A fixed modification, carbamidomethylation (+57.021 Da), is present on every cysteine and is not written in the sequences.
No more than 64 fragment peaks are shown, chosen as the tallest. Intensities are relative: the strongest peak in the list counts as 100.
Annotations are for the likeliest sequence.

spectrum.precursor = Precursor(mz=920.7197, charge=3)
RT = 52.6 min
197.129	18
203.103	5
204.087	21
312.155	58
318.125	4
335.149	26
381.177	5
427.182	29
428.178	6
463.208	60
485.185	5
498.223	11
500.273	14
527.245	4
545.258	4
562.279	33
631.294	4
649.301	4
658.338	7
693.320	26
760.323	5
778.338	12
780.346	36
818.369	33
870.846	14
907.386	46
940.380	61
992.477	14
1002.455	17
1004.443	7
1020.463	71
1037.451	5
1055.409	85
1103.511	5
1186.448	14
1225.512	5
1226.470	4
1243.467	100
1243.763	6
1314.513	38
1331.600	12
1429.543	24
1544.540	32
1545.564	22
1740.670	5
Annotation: 335.15 [y2]; 463.21 [y3]; 562.28 [y4]; 693.32 [y5]; 780.35 [y6]; 940.38 [y7]; 1055.41 [y8]; 1186.45 [y9]; 1243.47 [y10]; 1314.51 [y11]; 1429.54 [y12]; 1544.54 [y13]; 1740.67 [y15]; 870.85 [y15++]; 203.10 [b2]; 649.30 [b6]; 778.34 [b7]; 907.39 [b8]; 1020.46 [b9]; 1331.60 [b12]; 318.13 [y2-NH3]; 545.26 [y4-NH3]; 631.29 [b6-H2O]; 760.32 [b7-H2O]; 1002.46 [b9-H2O]; 992.48 [a9]; 197.13 [PV internal]; 312.16 [PVD internal]; 427.18 [PVDN(deam) internal]; 498.22 [PVDN(deam)A internal]; 500.27 [KEEI internal]
What it could be:
1. TTCGTKEEIPVDN(deam)AGMDCSMVQCR, probability 0.98
PTMs: deamidation on N13
Formula: C107H178N32O43S5
Theoretical neutral mass: 2759.1329 Da
Explained intensity: 87%
Backbone bonds with an ion: 17 of 23
Organism: Dreissena polymorpha
Residues whose order the peaks leave open: C3-K6, P10-V11, C23-R24

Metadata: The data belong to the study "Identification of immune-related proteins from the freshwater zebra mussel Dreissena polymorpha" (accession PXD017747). Material from Dreissena polymorpha was analysed. Protease: trypsin. Data acquired on Q Exactive HF.